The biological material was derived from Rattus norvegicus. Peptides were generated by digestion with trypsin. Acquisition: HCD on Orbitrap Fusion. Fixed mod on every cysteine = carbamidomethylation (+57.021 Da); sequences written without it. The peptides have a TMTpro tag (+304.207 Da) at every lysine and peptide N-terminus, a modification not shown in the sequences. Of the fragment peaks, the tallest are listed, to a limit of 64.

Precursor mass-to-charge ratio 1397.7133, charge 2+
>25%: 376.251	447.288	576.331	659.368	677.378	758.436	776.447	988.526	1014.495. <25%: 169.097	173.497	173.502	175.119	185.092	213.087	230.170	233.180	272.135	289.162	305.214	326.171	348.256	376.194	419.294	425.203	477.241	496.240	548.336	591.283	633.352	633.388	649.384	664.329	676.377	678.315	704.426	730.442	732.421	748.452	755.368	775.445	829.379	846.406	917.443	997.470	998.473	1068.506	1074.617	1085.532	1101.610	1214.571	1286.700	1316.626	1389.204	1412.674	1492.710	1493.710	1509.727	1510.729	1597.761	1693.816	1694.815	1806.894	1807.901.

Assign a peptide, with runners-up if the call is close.
AAETVPDLPSPPTEAPAPASNTSNR (confident, 99%)

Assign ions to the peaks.
b4 = 677.38; b5 = 776.45; b3 = 576.33; b1 = 376.25; b5-H2O = 758.44; b4-H2O = 659.37; b2 = 447.29; y10 = 1014.50; b7 = 988.53; a5 = 748.45; y8 = 846.41; y11 = 1085.53; y17 13C = 1694.82; a1 = 348.26; y15 13C = 1510.73; y15 = 1509.73; b8 = 1101.61; a3 = 548.34; y15^2 = 755.37; tag ion = 305.21; a4 = 649.38; y17 = 1693.82; y6 = 678.32; PD internal = 213.09; y1 = 175.12; y18 = 1806.89; PPTEA internal = 496.24; PPTE internal = 425.20; PDL internal = 326.17; y15-NH3 13C = 1493.71; y8-NH3 = 829.38; y14 = 1412.67; y2 = 289.16; a2 = 419.29; y3 = 376.19; y4 = 477.24; y12 = 1214.57; y5 = 591.28; y9 = 917.44; y15-NH3 = 1492.71; AP internal = 169.10; y2-NH3 = 272.14; PS internal = 185.09; y10-NH3 13C = 998.47; y10-NH3 = 997.47; y11-NH3 = 1068.51; precursor-NH3^2 = 1389.20

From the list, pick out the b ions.
b1, b2, b3, b4, b5, b7 and b8.

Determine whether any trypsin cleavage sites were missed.
No missed sites.

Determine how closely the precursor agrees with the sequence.
Since the calculated m/z is 1397.7126, the error works out to +0.5 ppm.

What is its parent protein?
Target of myb1 like 2 membrane trafficking protein (Tom1l2, A0A8I5ZP70), residues 491 to 515.